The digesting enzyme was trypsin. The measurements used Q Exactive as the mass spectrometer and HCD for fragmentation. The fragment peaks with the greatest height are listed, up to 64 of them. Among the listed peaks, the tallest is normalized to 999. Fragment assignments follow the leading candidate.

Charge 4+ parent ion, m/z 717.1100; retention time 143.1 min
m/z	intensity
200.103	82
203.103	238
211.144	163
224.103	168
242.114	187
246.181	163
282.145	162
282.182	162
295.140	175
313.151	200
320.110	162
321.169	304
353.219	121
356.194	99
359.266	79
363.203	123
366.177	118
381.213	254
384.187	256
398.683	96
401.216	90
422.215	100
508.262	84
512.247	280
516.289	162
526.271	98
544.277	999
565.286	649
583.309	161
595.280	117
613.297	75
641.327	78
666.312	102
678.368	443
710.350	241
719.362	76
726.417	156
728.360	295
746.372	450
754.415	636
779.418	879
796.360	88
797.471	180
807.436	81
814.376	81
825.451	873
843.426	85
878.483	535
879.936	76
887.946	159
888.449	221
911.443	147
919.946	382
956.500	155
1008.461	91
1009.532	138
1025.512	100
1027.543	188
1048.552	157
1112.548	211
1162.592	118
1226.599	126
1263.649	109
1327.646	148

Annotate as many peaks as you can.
{"y2 +VK": 246.181, "y3 +L": 359.266, "y4 +C[+45.9877]": 508.262, "y5 +G": 565.286, "y6 +L": 678.368, "y7 +T": 779.418, "y8 +V": 878.483, "y9 +M[+15.9949]": 1025.512, "y10 +S": 1112.548, "y11 +N": 1226.599, "y12 +T": 1327.646, "y13 2+ +Q": 728.360, "y18 2+": 919.946, "b2 +TT": 203.103, "b6": 583.309, "b7 +Y": 746.372, "b8 +P": 843.426, "b9 +L": 956.500, "b10 +A": 1027.543, "y10-CH4SO": 1048.552, "y11-CH4SO": 1162.592, "y12-CH4SO": 1263.649, "y18-CH4SO 2+": 887.946, "y18-NH3 2+": 911.443, "b3-H2O": 282.145, "b10-H2O": 1009.532, "int AQ": 200.103, "int PL": 211.144, "int PGS-H2O": 224.103, "int PGS": 242.114, "int PLA": 282.182, "int APGS": 313.151, "int LGC[+45.9877]": 320.110, "int PPSV": 381.213, "int PGSAA": 384.187, "int PGSAAQ": 512.247, "int PPSVY": 544.277, "int PPSVYP": 641.327, "y18-CH4SO 2+ 13C": 888.449}

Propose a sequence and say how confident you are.
TTPPSVYPLAPGSAAQTNSM[+15.9949]VTLGC[+45.9877]LVK (prob. 0.99)

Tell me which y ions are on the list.
y2, y3, y4, y5, y6, y7, y8, y9, y10, y11, y12, y13 and y18.

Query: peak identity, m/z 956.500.
mz=956.500; ion=b9; description=the first 9 residues (TTPPSVYPL), charge 1+

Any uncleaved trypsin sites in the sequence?
No missed sites.

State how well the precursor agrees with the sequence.
From the calculated m/z, 717.1103, an error of -0.5 ppm follows.